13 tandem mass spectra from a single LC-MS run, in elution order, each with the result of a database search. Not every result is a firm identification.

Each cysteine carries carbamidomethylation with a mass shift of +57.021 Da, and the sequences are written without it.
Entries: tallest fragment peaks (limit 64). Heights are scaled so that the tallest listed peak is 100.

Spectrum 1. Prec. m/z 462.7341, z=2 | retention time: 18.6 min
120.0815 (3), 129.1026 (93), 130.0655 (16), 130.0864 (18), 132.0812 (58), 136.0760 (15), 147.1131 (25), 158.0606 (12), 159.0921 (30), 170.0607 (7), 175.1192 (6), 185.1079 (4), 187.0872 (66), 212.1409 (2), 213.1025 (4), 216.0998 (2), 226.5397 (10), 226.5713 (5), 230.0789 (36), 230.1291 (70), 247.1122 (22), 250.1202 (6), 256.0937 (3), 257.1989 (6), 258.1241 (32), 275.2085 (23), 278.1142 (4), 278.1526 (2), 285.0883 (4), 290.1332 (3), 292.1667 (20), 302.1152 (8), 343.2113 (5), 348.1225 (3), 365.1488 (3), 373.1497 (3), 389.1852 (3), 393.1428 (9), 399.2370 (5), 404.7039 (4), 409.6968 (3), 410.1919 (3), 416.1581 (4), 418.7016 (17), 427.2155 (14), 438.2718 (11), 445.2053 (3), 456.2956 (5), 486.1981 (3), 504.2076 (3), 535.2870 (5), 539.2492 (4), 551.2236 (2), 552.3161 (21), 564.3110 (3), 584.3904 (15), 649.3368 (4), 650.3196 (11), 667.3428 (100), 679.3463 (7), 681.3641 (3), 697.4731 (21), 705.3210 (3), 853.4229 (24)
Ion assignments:
y1-H2O	129.1026
y1-NH3	130.0864
immonium Y	136.0760
y1	147.1131
immonium W	159.0921
int. DN	230.0789
a2	230.1291
int. NY-CO	250.1202
y2-H2O	257.1989
b2	258.1241
y2	275.2085
int. NY	278.1142
int. YK	292.1667
int. WD	302.1152
b3	373.1497
int. DNY	393.1428
int. WDN	416.1581
y6-NH3(2+)	418.7016
y6(2+)	427.2155
y3	438.2718
y4-NH3	535.2870
y4	552.3161
y5-H2O	649.3368
y5-NH3	650.3196
y5	667.3428
y6	853.4229
Candidate sequences:
#1 AWDNYKK 0.99
Share of listed intensity explained: 65%
Bonds covered: 6 of 6
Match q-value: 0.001
Organism: Fervidobacterium pennivorans

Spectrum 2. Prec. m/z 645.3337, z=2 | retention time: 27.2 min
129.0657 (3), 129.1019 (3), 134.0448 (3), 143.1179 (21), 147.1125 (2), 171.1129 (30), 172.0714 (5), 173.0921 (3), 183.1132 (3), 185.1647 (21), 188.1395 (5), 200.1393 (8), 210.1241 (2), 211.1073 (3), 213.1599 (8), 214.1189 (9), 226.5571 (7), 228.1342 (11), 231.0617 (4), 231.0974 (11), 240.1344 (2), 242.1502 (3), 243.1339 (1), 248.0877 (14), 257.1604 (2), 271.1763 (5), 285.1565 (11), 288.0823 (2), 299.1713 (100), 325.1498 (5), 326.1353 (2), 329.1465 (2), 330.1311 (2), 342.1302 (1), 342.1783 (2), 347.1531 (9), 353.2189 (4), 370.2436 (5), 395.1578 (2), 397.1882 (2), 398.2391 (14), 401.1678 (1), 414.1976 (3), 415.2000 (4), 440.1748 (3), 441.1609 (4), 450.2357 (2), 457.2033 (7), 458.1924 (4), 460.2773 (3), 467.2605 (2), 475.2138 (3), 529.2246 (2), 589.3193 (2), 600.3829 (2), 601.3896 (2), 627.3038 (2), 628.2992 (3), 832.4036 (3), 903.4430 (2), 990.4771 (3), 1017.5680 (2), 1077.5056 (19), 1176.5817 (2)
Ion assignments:
y1-H2O	129.1019
y1	147.1125
a2	185.1647
b2	213.1599
y4	460.2773
y5	589.3193
y7	832.4036
y8	903.4430
y9	990.4771
y10	1077.5056
y11	1176.5817
Candidate sequences:
#1 IVSSANEELAEK 0.90
Share of listed intensity explained: 16%
Bonds covered: 8 of 11
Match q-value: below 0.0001
Organism: Fervidobacterium pennivorans

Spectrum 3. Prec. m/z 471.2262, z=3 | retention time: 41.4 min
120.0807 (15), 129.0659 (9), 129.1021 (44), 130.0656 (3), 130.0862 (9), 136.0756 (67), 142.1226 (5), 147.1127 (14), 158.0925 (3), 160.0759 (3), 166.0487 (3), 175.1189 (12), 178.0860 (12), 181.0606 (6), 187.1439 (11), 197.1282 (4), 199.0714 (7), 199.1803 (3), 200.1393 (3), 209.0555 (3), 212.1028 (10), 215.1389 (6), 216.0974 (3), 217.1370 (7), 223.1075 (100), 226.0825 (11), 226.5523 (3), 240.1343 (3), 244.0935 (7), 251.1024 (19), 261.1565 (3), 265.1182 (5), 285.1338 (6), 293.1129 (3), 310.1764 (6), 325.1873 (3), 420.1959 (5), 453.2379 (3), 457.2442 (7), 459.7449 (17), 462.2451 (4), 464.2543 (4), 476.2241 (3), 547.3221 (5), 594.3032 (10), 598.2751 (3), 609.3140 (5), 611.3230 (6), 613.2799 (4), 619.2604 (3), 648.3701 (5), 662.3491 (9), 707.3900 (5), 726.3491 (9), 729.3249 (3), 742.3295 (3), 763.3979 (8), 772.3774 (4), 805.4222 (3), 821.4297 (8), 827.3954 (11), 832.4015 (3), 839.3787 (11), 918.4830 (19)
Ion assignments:
immonium F	120.0807
y1-H2O	129.1021
y1-NH3	130.0862
immonium Y	136.0756
y1	147.1127
int. NP	212.1028
int. EN-CO	216.0974
a2	223.1075
int. EN-H2O	226.0825
int. EN	244.0935
b2	251.1024
int. YE-CO	265.1182
int. HF	285.1338
int. YE	293.1129
y2	310.1764
int. PNI	325.1873
y3	457.2442
y7(2+)	459.7449
int. PNIH	462.2451
y4	594.3032
int. PNIHF	609.3140
y5	707.3900
int. PNIHFY	772.3774
y6	821.4297
y7	918.4830
Candidate sequences:
#1 SYENPNIHFYK 0.99
Share of listed intensity explained: 66%
Bonds covered: 8 of 10
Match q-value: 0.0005
Organism: Fervidobacterium pennivorans

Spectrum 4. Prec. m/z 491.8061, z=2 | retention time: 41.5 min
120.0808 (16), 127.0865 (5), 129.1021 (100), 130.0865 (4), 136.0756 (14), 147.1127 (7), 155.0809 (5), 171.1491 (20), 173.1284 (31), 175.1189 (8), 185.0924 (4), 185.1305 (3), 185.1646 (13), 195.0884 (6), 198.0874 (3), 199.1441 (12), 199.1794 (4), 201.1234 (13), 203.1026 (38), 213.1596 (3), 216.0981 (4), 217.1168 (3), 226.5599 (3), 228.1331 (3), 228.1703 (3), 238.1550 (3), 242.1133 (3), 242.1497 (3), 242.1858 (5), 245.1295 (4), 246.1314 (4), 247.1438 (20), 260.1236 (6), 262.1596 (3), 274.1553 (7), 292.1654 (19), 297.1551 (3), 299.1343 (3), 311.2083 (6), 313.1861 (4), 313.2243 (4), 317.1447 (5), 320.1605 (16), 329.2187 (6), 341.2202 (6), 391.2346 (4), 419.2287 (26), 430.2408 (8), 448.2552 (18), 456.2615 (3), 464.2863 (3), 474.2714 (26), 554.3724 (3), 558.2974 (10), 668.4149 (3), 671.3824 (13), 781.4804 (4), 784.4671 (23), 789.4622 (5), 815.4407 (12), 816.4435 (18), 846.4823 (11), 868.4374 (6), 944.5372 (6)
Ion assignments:
a2	171.1491
b2	199.1441
y2	217.1168
y5	558.2974
y6	671.3824
y7	784.4671
Candidate sequences:
#1 VVLLNRAPT 0.60

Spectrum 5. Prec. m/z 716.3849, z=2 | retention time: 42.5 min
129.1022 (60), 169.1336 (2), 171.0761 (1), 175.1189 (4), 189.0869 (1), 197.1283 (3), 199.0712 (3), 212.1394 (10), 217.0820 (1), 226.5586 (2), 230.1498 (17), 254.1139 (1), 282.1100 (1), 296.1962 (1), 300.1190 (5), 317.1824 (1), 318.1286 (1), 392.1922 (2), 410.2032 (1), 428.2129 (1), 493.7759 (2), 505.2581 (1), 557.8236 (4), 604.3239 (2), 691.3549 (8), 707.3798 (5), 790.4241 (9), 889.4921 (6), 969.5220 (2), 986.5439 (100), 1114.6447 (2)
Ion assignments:
int. PV-CO	169.1336
y1	175.1189
a2	189.0869
int. PV	197.1283
b2-H2O	199.0712
int. TK-H2O	212.1394
b2	217.0820
int. TK	230.1498
int. PVV	296.1962
b3-H2O	300.1190
int. STK	317.1824
b3	318.1286
b4-H2O	428.2129
y9(2+)	493.7759
y4	505.2581
y10(2+)	557.8236
y5	604.3239
y6	691.3549
prec-H2O(2+)	707.3798
y7	790.4241
y8	889.4921
y9-NH3	969.5220
y9	986.5439
y10	1114.6447
Candidate sequences:
#1 ESTKPVVSVCAVR 0.99
Share of listed intensity explained: 73%
Bonds covered: 9 of 12
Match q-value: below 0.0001
Organism: Fervidobacterium pennivorans

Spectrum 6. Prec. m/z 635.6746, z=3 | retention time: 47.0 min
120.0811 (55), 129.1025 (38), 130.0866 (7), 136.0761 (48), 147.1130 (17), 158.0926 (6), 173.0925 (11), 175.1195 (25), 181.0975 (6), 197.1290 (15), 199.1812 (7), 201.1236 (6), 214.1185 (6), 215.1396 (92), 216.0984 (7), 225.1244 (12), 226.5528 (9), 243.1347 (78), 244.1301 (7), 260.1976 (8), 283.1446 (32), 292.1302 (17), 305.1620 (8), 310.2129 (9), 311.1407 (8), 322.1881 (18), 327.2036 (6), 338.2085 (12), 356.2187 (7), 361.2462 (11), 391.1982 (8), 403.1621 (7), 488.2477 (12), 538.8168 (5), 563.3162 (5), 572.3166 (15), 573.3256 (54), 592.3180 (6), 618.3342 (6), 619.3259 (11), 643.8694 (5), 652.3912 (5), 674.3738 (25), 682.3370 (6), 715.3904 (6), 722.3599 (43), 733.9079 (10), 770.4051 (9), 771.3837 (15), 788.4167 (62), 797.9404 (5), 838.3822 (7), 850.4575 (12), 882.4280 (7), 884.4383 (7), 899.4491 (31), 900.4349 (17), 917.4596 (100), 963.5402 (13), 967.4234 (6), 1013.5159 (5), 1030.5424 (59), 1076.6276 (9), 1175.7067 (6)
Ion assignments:
immonium F	120.0811
immonium Y	136.0761
a2	283.1446
b2	311.1407
y3	391.1982
y4	488.2477
y9(2+)	538.8168
y11-NH3(2+)	643.8694
y6	722.3599
y12(2+)	733.9079
y13(2+)	797.9404
y7	850.4575
y8	963.5402
y9	1076.6276
y10	1175.7067
Candidate sequences:
#1 FYQYQVILKPHPERS 0.90
Share of listed intensity explained: 23%
Bonds covered: 9 of 14
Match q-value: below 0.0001
Organism: Fervidobacterium pennivorans

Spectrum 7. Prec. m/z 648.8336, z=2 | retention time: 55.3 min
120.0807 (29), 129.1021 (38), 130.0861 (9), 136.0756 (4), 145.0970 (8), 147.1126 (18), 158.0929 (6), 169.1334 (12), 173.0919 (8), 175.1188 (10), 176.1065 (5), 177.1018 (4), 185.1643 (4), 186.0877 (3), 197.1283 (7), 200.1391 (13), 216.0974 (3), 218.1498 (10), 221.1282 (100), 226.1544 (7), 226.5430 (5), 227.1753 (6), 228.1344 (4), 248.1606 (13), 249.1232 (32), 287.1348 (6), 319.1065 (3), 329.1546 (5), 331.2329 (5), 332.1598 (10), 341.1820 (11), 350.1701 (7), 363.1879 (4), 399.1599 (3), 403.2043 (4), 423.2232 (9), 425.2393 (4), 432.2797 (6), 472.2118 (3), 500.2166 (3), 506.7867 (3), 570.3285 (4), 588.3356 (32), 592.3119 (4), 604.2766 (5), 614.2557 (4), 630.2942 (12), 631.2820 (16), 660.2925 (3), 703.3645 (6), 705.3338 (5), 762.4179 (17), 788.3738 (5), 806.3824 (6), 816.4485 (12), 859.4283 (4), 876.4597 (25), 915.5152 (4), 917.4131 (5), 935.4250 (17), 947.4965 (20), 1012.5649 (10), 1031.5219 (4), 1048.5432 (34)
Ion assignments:
immonium F	120.0807
y1-H2O	129.1021
y1-NH3	130.0861
int. TA-CO	145.0970
y1	147.1126
int. AN-CO	158.0929
int. TA	173.0919
int. AN	186.0877
y2-H2O	200.1391
y2	218.1498
a2	221.1282
int. NL	228.1344
b2	249.1232
int. TAN	287.1348
int. GCT	319.1065
y3	331.2329
b3-H2O	332.1598
b3	350.1701
y4	432.2797
y5	592.3119
y7	762.4179
y8-NH3	859.4283
y8	876.4597
y9	947.4965
y10-NH3	1031.5219
y10	1048.5432
Candidate sequences:
#1 TFTANLGCTLAK 0.99
Share of listed intensity explained: 60%
Bonds covered: 9 of 11
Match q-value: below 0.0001
Organism: Fervidobacterium pennivorans

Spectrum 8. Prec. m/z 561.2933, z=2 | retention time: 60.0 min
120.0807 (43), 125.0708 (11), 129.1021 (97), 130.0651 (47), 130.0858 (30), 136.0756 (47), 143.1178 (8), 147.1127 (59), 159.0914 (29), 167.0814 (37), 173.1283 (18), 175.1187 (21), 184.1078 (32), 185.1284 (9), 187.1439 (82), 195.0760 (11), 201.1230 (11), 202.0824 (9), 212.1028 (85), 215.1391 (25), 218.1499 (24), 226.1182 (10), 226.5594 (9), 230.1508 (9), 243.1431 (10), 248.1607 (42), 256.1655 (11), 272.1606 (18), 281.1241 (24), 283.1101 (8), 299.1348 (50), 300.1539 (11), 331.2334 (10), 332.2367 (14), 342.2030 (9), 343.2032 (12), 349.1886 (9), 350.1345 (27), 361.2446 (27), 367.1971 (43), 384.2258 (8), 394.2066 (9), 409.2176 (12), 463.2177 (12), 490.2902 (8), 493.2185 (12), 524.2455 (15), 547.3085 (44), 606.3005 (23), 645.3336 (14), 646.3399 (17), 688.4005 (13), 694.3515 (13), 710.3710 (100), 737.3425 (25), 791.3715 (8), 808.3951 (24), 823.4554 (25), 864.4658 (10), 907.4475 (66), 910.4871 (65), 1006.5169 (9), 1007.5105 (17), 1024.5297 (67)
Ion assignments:
y1-H2O	129.1021
y1-NH3	130.0858
immonium Y	136.0756
y1	147.1127
int. SI-CO	173.1283
a2	184.1078
int. LT-CO	187.1439
b2-NH3	195.0760
int. SI	201.1230
int. NS	202.0824
b2	212.1028
int. LT	215.1391
y2-H2O	230.1508
y2	248.1607
b3-H2O	281.1241
b3	299.1348
int. GEL	300.1539
int. YGE	350.1345
y3	361.2446
b4-H2O	394.2066
int. IYGE	463.2177
y4	490.2902
y5	547.3085
y6	710.3710
y7	823.4554
y8	910.4871
y9-H2O	1006.5169
y9-NH3	1007.5105
y9	1024.5297
Candidate sequences:
#1 PNSIYGELTK 0.99
Share of listed intensity explained: 62%
Bonds covered: 9 of 9
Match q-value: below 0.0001
Organism: Fervidobacterium pennivorans

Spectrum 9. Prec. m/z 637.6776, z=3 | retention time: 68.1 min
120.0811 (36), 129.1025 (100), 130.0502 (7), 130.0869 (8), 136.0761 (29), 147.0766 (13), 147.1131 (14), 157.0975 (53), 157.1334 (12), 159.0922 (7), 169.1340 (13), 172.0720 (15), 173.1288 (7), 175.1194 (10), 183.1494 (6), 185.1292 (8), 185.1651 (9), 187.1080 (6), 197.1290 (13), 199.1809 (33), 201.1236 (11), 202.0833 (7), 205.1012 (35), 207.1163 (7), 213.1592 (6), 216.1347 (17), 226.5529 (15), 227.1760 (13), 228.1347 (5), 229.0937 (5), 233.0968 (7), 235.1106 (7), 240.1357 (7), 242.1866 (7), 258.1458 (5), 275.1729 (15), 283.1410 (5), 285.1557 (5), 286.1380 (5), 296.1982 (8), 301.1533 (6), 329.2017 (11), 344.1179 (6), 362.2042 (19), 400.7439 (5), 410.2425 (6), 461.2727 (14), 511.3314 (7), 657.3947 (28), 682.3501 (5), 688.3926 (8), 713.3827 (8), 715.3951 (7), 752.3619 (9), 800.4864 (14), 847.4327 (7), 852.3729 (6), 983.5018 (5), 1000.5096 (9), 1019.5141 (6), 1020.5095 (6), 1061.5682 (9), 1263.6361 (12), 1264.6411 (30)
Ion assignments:
y1-NH3	130.0502
y1	147.0766
a2	199.1809
b2	227.1760
y2-NH3	258.1458
y2	275.1729
int. NSV-H2O	283.1410
int. VAD	286.1380
int. PVV	296.1982
int. NSV	301.1533
y6(2+)	329.2017
y3	362.2042
b4-H2O	410.2425
y4	461.2727
y6	657.3947
b7	713.3827
y9	1000.5096
Candidate sequences:
#1 LINSVADVVNNDPVVSKQ 0.90
Share of listed intensity explained: 25%
Bonds covered: 8 of 17
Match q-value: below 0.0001
Organism: Fervidobacterium pennivorans

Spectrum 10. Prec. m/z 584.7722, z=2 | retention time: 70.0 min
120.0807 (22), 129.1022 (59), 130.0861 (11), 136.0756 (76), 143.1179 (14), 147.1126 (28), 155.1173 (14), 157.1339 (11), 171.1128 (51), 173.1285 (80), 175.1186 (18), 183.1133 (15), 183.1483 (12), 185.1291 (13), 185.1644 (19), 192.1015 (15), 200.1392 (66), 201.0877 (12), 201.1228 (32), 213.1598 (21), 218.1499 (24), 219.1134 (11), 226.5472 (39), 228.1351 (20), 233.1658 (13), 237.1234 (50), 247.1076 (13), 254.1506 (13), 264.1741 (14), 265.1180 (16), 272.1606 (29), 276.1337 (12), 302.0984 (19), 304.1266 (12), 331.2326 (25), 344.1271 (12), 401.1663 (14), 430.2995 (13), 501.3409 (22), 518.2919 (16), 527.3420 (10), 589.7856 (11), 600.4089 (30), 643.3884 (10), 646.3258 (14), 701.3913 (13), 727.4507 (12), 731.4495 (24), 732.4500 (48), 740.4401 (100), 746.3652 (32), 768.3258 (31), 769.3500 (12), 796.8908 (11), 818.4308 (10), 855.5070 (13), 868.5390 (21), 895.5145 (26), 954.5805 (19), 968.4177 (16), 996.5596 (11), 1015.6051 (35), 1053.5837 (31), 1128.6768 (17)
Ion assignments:
immonium F	120.0807
y1-H2O	129.1022
y1-NH3	130.0861
y1	147.1126
a2	173.1285
b2-H2O	183.1133
b2	201.1228
b3-H2O	254.1506
b3	272.1606
y8	968.4177
Candidate sequences:
#1 SIAEPMDFMK 0.25

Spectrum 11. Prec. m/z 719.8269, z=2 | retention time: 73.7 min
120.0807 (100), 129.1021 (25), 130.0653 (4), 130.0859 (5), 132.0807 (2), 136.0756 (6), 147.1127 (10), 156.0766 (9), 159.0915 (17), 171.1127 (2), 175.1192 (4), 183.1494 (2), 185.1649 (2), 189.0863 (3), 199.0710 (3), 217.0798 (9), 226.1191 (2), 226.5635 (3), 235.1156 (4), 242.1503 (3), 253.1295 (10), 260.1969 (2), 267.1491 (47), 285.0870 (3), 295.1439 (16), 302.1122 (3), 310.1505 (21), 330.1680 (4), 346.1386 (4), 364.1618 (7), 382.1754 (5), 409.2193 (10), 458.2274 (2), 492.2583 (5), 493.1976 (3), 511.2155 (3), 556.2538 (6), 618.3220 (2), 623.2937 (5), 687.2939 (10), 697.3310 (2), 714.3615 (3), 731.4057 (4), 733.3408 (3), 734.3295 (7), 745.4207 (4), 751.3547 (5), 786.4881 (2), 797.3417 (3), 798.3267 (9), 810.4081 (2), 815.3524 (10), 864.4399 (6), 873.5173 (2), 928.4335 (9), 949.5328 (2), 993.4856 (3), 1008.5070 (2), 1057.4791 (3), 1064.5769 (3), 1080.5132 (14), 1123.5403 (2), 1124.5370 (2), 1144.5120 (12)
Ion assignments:
immonium F	120.0807
y1	156.0766
int. SE-CO	189.0863
int. SE-H2O	199.0710
int. SE	217.0798
int. IQ	242.1503
y2	253.1295
a2	267.1491
b2	295.1439
y3	310.1505
int. SEI	330.1680
b3-H2O	364.1618
b3	382.1754
y4	409.2193
int. SEIQ	458.2274
y5-CH4SO	492.2583
b4	511.2155
y5	556.2538
y6-CH4SO	623.2937
y6	687.2939
y7-CH4SO	751.3547
y7-NH3	798.3267
y7	815.3524
y8-CH4SO	864.4399
y8	928.4335
y9-CH4SO	993.4856
y9	1057.4791
y10-CH4SO	1080.5132
y10	1144.5120
Candidate sequences:
#1 FFSEIQMM(ox)VGPH 0.95
Share of listed intensity explained: 70%
Bonds covered: 10 of 11
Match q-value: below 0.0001
Organism: Fervidobacterium pennivorans

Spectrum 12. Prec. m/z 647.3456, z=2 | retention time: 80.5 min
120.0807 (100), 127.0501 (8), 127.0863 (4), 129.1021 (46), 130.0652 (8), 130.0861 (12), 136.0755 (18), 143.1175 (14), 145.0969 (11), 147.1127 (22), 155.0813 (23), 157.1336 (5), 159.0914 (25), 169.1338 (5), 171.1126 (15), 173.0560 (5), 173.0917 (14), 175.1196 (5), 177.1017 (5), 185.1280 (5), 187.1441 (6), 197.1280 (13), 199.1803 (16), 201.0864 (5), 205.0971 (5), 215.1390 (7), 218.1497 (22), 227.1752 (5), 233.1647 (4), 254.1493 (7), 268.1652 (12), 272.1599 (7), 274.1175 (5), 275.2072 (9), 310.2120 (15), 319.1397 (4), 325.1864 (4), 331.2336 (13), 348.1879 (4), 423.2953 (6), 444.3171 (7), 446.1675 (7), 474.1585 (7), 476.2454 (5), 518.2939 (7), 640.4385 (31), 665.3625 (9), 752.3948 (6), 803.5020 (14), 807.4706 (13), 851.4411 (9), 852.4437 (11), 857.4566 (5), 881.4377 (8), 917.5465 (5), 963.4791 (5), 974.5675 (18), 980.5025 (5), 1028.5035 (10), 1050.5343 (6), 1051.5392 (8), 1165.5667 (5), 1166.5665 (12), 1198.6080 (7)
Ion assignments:
immonium F	120.0807
y1-H2O	129.1021
y1-NH3	130.0861
immonium Y	136.0755
y1	147.1127
b2	173.0560
y2	218.1497
int. PVI	310.2120
int. FGN	319.1397
y3	331.2336
int. PVII	423.2953
y4	444.3171
b5-NH3	474.1585
y6	640.4385
y7	803.5020
y8	917.5465
y9	974.5675
Candidate sequences:
#1 N(deam)GFGNYPVIIAK 0.95
Share of listed intensity explained: 47%
Bonds covered: 9 of 11
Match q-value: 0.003
Organism: Fervidobacterium pennivorans

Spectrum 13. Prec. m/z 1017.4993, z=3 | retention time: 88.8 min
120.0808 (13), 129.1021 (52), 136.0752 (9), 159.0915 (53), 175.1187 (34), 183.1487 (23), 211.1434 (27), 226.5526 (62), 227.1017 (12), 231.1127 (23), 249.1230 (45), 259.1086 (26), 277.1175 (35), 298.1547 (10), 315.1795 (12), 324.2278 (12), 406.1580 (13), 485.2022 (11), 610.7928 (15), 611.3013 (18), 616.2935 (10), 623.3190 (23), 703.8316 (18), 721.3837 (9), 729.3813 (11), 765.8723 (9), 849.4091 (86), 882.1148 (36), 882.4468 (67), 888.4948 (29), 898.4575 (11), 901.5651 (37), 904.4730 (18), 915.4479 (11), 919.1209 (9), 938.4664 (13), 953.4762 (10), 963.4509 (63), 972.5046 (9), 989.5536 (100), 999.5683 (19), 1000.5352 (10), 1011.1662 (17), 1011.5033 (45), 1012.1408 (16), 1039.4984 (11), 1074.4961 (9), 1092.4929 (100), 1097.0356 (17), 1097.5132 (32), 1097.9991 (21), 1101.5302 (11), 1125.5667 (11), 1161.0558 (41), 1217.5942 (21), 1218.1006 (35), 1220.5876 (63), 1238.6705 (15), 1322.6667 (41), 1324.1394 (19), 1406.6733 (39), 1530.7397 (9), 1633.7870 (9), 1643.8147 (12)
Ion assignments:
immonium F	120.0808
immonium Y	136.0752
immonium W	159.0915
y1	175.1187
int. PL-CO	183.1487
int. PL	211.1434
int. EP	227.1017
a2	249.1230
b2-H2O	259.1086
b2	277.1175
int. WK	315.1795
int. PLL	324.2278
b3	406.1580
b4-H2O	485.2022
y10(2+)	610.7928
b5	616.2935
y5	623.3190
y11(2+)	703.8316
b6	729.3813
b13(2+)	765.8723
y7	849.4091
y22(3+)	882.1148
y22(3+) 13C	882.4468
b15(2+)	915.4479
y15(2+)	938.4664
y8	963.4509
b8	972.5046
prec-H2O(3+)	1011.1662
prec-H2O(3+) 13C	1011.5033
y17(2+)	1039.4984
y9-H2O	1074.4961
y9	1092.4929
y19(2+)	1161.0558
y20(2+)	1217.5942
y20(2+) 13C	1218.1006
y10	1220.5876
y22(2+)	1322.6667
y11	1406.6733
b13	1530.7397
y13	1633.7870
b14	1643.8147
Candidate sequences:
#1 EFEPLLKDSDLENLWKENPEGVYER isolated at M+1 0.99
Share of listed intensity explained: 67%
Bonds covered: 15 of 24
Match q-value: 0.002
Organism: Fervidobacterium pennivorans

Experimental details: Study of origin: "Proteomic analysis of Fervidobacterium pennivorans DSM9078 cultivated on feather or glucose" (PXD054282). Sample source (organism): Fervidobacterium pennivorans DSM 9078. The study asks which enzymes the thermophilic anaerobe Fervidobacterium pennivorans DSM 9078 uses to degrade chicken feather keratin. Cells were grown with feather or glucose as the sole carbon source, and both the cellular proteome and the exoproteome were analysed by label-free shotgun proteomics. Sample details: strain: DSM 9078; genome: CP003260. For digestion, trypsin was used. The peptides were measured on Orbitrap Exploris 480.